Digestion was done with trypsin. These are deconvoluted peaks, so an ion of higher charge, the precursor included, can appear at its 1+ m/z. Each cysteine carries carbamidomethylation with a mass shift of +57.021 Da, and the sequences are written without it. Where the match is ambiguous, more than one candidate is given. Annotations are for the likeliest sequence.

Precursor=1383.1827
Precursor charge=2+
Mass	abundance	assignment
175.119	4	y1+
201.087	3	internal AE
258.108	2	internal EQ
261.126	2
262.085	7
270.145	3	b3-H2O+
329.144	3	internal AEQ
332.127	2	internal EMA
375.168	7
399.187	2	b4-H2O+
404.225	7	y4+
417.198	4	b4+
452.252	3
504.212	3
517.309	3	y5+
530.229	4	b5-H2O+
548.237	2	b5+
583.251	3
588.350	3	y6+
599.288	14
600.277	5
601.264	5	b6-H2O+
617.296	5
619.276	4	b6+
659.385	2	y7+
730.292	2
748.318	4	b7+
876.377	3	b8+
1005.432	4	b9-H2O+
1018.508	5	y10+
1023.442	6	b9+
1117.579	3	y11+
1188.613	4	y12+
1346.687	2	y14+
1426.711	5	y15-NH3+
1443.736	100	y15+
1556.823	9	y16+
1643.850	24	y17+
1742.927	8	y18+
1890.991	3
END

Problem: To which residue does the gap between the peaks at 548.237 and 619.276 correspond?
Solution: The residue matching the gap of 71.039 is alanine (A), residue mass 71.037.

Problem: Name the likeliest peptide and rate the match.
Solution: STVEMAEQFVSLPGTAVCQAAALSAAR
How sure: 99%